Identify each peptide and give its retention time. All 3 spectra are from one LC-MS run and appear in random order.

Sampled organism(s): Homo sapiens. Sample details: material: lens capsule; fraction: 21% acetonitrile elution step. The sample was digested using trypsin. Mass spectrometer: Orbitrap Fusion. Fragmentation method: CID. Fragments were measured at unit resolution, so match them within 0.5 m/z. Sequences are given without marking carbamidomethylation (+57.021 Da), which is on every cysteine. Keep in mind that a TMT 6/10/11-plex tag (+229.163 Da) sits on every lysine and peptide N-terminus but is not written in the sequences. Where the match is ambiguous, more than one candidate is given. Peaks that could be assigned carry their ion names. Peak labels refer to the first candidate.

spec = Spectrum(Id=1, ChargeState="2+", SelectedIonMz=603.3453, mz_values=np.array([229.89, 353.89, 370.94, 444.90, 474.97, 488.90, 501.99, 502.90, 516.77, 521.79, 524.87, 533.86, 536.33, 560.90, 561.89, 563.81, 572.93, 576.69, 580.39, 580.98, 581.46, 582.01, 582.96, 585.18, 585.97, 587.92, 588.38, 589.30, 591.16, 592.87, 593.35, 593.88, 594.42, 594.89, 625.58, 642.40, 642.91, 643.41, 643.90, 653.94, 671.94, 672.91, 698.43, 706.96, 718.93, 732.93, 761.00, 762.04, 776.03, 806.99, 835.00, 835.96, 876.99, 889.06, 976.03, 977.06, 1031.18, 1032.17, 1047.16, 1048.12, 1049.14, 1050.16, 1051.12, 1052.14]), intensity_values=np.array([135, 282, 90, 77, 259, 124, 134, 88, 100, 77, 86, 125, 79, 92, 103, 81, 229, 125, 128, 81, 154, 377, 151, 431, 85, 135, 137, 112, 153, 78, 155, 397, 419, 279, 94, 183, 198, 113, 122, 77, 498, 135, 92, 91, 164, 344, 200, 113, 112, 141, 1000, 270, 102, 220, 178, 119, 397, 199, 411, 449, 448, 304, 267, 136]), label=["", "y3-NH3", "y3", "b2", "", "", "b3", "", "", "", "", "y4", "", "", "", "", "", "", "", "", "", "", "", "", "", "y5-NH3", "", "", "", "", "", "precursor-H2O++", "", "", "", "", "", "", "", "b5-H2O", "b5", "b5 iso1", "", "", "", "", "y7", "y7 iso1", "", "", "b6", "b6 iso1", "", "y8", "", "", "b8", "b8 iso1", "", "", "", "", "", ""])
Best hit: SQGVAYPVR (0.90)
RT: 35.2 min

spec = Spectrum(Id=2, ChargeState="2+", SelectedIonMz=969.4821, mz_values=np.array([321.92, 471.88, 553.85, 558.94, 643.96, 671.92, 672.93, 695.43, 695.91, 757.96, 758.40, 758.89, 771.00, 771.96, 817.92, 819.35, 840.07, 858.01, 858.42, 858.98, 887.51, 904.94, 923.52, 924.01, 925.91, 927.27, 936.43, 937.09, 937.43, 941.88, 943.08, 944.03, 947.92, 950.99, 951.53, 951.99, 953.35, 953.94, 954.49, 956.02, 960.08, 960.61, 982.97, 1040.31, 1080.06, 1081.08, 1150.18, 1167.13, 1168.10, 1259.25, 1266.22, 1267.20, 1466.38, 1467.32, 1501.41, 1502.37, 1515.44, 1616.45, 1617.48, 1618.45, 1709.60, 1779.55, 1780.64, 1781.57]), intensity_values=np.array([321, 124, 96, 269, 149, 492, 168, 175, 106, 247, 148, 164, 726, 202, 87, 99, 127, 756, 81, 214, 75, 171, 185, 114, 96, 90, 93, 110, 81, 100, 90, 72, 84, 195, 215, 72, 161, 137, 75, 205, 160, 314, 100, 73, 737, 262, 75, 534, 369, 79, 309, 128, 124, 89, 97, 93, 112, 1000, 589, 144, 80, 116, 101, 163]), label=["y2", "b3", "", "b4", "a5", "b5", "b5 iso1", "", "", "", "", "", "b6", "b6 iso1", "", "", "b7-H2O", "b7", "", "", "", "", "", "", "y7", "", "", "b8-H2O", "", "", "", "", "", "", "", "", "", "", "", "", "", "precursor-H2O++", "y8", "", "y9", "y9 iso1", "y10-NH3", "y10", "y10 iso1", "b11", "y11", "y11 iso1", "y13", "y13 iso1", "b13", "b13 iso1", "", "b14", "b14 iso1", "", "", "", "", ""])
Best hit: GGQSLVSPGSCLEDFR (0.99)
RT: 61.8 min

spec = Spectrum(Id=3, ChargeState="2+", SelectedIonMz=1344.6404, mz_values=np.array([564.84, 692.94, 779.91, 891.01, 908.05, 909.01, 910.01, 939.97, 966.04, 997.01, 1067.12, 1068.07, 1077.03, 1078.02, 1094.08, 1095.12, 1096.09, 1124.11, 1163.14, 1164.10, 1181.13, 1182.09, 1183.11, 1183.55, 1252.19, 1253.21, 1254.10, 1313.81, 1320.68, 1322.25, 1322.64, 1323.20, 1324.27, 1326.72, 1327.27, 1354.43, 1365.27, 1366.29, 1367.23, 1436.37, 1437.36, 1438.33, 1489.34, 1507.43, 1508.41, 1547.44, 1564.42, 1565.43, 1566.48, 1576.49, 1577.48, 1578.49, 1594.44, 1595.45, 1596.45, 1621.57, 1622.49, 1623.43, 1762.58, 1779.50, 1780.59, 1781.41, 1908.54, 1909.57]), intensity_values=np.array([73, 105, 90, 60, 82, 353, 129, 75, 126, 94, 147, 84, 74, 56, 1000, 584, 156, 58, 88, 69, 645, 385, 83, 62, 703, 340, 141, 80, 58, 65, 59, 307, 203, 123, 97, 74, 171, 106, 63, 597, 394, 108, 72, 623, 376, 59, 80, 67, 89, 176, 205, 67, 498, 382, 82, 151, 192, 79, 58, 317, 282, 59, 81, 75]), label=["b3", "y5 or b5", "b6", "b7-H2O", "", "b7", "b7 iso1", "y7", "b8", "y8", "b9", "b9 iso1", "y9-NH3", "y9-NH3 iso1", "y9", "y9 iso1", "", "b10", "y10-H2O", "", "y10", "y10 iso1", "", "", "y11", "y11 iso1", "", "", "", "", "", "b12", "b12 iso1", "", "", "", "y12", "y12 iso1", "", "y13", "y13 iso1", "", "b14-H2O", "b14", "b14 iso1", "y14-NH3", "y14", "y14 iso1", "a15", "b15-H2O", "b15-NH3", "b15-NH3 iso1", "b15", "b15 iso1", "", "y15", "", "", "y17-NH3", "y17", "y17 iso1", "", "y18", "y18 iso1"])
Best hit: FTSAGSEGTGQALASPGSCLEEFR (0.99)
RT: 67.8 min